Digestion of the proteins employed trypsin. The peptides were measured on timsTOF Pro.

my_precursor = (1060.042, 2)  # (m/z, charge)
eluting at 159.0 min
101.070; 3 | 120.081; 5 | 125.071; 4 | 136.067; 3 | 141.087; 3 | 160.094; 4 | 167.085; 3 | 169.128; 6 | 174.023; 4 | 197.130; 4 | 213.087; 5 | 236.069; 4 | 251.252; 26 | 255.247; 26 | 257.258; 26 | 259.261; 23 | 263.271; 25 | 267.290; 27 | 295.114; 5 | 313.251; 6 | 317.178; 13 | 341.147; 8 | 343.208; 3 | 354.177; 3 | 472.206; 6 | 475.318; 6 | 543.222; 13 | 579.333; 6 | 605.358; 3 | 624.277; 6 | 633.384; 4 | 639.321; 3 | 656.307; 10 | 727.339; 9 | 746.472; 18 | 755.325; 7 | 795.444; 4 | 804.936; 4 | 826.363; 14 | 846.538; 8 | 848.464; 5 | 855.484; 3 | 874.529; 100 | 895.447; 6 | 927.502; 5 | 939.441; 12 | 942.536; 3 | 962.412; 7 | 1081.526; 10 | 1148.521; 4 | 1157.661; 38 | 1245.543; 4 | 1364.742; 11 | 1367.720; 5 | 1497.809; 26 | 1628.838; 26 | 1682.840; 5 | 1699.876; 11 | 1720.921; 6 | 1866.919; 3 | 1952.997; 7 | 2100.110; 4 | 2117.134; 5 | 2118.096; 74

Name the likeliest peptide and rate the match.
1. [TMTpro]-GLSALQPWPDQMAIAC[Carbamidomethyl]G	high, 90%

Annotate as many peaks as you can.
mz,ion
236.069,y2
962.412,y9
1245.543,y11
475.318,b2
633.384,b4
746.472,b5
874.529,b6
1157.661,b8
1497.809,b11
1628.838,b12
1699.876,b13
1682.840,b13-17
846.538,a6
341.147,PDQ internal
543.222,PDQMA internal
624.277,PWPDQ internal
656.307,PDQMAI internal
101.070,imm Q

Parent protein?
Dolichyl-phosphate beta-glucosyltransferase (Alg5, A0A8C2MKH8), residues 179 to 195 (not unique: other genes encoding it, 2).

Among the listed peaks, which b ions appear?
b2, b4, b5, b6, b8, b11, b12 and b13.

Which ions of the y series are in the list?
y2, y9 and y11.

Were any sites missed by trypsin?
Missed cleavages: none.